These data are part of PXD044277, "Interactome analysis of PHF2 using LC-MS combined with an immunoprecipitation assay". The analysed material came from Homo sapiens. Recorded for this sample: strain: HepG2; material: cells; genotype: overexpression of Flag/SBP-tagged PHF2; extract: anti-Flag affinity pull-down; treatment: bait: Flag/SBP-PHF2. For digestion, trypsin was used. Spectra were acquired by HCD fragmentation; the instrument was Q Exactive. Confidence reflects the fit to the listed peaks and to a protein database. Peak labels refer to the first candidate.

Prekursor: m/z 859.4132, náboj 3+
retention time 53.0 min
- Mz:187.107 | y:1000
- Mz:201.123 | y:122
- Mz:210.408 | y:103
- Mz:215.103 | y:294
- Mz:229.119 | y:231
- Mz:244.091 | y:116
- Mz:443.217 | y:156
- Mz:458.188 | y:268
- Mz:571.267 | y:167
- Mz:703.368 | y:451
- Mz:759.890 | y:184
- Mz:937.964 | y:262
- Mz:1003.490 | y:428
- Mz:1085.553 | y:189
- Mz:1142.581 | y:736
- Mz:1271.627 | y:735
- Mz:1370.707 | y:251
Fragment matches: 443.217: y3 +MHR, 703.368: y5 +LF, 1085.553: y9, 1142.581: y10 +G, 1271.627: y11 +E, 1370.707: y12 +V, 937.964: y16^2, 1003.490: y17^2 +M, 215.103: b2 +DV, 458.188: b4 +EN, 571.267: b5 +I, 187.107: a2, 201.123: internal VE-28, 229.119: internal VE, 244.091: internal EN
Sequence: DVENIMVEEFVEGGPLDLFMHR
Conf.: 90%
Modified residues: none
Calculated monoisotopic mass: 2575.2087 Da
Error: +3.5 ppm
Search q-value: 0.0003
Taxon: Homo sapiens